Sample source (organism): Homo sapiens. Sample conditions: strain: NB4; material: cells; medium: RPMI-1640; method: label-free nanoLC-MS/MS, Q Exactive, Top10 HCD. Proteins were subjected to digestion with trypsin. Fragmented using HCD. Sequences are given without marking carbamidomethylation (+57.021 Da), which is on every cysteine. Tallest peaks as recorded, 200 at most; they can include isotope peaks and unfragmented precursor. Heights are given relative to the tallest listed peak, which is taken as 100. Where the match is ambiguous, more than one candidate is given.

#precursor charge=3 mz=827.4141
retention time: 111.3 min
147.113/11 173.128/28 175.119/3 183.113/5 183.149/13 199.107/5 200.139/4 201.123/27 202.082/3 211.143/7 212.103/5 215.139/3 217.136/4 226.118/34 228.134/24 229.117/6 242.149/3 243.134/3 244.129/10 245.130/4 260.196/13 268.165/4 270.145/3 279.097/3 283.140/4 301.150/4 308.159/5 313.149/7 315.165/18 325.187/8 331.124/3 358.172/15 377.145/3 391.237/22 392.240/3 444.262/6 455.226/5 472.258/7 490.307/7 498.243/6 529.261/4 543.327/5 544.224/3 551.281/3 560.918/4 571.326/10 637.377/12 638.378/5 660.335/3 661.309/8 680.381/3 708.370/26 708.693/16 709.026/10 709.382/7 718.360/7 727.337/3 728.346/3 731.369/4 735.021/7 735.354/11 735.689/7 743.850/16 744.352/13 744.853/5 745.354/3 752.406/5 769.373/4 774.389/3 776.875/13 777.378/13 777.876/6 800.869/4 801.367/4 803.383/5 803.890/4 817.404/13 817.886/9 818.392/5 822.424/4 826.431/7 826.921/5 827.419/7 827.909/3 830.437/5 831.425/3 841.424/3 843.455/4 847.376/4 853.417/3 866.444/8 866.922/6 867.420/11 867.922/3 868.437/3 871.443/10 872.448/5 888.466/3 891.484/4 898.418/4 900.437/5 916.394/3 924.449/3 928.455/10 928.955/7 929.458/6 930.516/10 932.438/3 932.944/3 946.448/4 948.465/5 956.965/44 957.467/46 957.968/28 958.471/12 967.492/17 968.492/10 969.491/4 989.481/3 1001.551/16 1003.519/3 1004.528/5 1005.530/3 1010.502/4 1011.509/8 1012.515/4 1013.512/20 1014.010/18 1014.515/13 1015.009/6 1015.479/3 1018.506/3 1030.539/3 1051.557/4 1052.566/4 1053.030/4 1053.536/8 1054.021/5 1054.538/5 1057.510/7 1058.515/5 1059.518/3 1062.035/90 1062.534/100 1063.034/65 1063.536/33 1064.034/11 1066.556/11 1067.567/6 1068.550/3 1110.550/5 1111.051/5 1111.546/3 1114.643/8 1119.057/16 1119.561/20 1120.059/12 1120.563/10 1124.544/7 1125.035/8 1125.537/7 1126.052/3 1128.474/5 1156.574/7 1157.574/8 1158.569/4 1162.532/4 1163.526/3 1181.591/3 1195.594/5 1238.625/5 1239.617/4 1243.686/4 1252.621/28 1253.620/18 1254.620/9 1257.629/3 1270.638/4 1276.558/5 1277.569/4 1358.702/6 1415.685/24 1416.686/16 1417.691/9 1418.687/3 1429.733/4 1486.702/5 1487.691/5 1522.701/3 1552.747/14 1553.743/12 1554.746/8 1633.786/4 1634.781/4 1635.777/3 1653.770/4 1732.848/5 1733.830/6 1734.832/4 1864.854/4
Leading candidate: [Carbamyl]-SINPLGGFVHYGEVTNDFVMLK
Estimated confidence: 0.99
Modifications: carbamylation on the N-terminus
Chemical formula: C113H170N28O33S
Precursor mass error: -0.0 ppm
Observed mass: 2479.220 Da
Stretches of unproven order: S1-I2, G7-V9
Peak assignments:
147.113,y1
173.128,int(VT-CO)
183.113,int(VT-H2O)
183.149,int(PL-CO)
200.139,int(IN-CO)
201.123,int(VT)
211.143,int(PL)
212.103,int(NP)
217.136,int(ML-CO)
226.118,b2-H2O
228.134,int(IN)
229.117,int(EV)
244.129,b2
245.130,int(ML)
260.196,y2
268.165,int(PLG)
315.165,int(VTN)
325.187,int(INP)
331.124,int(TND)
358.172,b3
377.145,int(NDF)
391.237,y3
392.240,y3 M+1
455.226,b4
472.258,int(PLGGF)
490.307,y4
551.281,b5-NH3
571.326,int(PLGGFV)
637.377,y5
638.378,y5 M+1
752.406,y6
776.875,y13++
777.378,y13++ M+1
777.876,y13++ M+2
817.404,y14-H2O++
827.419,precursor+++
866.444,y7
928.455,y16++
928.955,y16++ M+1
929.458,y16++ M+2
956.965,y17++
957.467,y17++ M+1
957.968,y17++ M+2
958.471,y17++ M+3
967.492,y8
968.492,y8 M+1
969.491,y8 M+2
1013.512,y18++
1014.010,y18++ M+1
1014.515,y18++ M+2
1015.009,y18++ M+3
1053.030,y19-H2O++
1053.536,y19-H2O++ M+1
1062.035,y19++
1062.534,y19++ M+1
1063.034,y19++ M+2
1063.536,y19++ M+3
1066.556,y9
1067.567,y9 M+1
1110.550,y20-NH3++
1111.051,y20-NH3++ M+1
1111.546,y20-NH3++ M+2
1119.057,y20++
1119.561,y20++ M+1
1120.059,y20++ M+2
1120.563,y20++ M+3
1195.594,y10
1252.621,y11
1253.620,y11 M+1
1254.620,y11 M+2
1415.685,y12
1416.686,y12 M+1
1417.691,y12 M+2
1418.687,y12 M+3
1552.747,y13
1553.743,y13 M+1
1554.746,y13 M+2